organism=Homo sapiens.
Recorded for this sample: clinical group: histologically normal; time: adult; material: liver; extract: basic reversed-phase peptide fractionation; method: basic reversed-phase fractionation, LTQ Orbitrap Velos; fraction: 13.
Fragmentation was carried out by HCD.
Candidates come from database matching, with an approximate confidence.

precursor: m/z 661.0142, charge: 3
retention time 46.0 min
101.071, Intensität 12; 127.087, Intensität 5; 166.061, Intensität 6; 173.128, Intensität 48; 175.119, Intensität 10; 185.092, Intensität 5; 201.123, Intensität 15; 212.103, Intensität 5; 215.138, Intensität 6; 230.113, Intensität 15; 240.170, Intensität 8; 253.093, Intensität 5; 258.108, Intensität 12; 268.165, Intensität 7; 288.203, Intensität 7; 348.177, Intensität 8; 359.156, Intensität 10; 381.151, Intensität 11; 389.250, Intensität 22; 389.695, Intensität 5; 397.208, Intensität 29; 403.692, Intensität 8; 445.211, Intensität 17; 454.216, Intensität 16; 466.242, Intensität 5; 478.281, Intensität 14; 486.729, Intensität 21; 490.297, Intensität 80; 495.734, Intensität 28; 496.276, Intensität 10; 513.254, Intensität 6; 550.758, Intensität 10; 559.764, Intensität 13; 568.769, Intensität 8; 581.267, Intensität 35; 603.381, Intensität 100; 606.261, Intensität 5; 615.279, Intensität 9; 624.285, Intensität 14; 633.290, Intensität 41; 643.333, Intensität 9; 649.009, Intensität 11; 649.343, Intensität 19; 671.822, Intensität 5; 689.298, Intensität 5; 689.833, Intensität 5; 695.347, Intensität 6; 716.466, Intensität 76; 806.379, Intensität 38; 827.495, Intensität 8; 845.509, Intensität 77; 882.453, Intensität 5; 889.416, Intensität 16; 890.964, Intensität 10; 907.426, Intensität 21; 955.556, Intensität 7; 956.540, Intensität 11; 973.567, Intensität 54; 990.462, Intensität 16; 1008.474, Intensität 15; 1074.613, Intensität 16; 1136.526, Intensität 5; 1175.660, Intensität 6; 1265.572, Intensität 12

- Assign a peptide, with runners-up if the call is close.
  SLGAHDPQTTQELLTTLR - confident

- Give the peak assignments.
  immonium Q	101.071
a2+	173.128
y1+	175.119
b2+	201.123
internal-QT-H2O	212.103
internal-LT	215.138
internal-QT	230.113
internal-HD	253.093
internal-QE	258.108
y2+	288.203
internal-TQE	359.156
internal-GAHD	381.151
y3+	389.250
b8++	403.692
b9-H2O++	445.211
b9++	454.216
b5+	466.242
y8-H2O++	478.281
y4+	490.297
b10-H2O++	495.734
b11-H2O++	559.764
b11++	568.769
b6+	581.267
y5+	603.381
b12-H2O++	624.285
b12++	633.290
b13++	689.833
y6+	716.466
b8+	806.379
y7-H2O+	827.495
y7+	845.509
y16-NH3++	882.453
b9-H2O+	889.416
y16++	890.964
b9+	907.426
y8-H2O+	955.556
y8-NH3+	956.540
y8+	973.567
b10-H2O+	990.462
b10+	1008.474
y9+	1074.613
b11+	1136.526
y10+	1175.660
b12+	1265.572

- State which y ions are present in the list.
  y1, y2, y3, y4, y5, y6, y7, y8, y9, y10 and y16.

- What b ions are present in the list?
  b2, b5, b6, b8, b9, b10, b11, b12 and b13.

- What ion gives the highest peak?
  m/z 603.381: y5+, the last 5 residues (LTTLR), charge 1+.